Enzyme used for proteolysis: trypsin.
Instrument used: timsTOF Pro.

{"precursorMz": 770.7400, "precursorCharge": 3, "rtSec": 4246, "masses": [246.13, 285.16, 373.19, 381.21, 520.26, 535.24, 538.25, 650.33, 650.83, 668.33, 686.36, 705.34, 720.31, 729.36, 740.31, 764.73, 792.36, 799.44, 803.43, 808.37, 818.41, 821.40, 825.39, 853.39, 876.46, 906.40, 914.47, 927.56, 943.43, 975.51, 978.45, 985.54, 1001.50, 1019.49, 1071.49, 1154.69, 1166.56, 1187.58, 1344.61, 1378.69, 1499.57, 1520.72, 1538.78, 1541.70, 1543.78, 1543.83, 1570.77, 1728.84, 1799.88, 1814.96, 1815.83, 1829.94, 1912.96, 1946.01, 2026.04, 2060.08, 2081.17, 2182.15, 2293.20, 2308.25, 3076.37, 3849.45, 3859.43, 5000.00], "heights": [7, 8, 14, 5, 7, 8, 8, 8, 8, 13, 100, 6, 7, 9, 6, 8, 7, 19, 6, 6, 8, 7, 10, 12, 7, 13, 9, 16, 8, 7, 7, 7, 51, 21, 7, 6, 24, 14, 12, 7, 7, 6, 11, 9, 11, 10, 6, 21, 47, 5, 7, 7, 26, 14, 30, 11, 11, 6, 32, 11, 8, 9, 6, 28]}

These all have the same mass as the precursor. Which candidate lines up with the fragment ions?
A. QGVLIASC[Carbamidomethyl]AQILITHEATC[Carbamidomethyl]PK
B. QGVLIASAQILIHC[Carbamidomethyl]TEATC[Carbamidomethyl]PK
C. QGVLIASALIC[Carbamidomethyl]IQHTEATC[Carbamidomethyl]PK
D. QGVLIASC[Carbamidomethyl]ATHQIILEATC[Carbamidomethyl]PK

Answer C: QGVLIASALIC[Carbamidomethyl]IQHTEATC[Carbamidomethyl]PK.

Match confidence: secure, 99%
Assignments: b3 at 285.16; b4-17 at 381.21; y6 at 705.34; y12^2 at 729.36; parent-18^3 at 764.73; b15^2 at 803.43; y14^2 at 821.40; y8 at 943.43; y9 at 1071.49; y10-18 at 1166.56; y11 at 1344.61; y13 at 1570.77; y15 at 1728.84; y16 at 1799.88; y17 at 1912.96; y18 at 2026.04; y20 at 2182.15
Probably mixed in: C[Carbamidomethyl]LVFINAWSSEGR [z=2] - b4 at 520.26; y5 at 535.24; y7 at 792.36; y8 at 906.40; y9 at 1019.49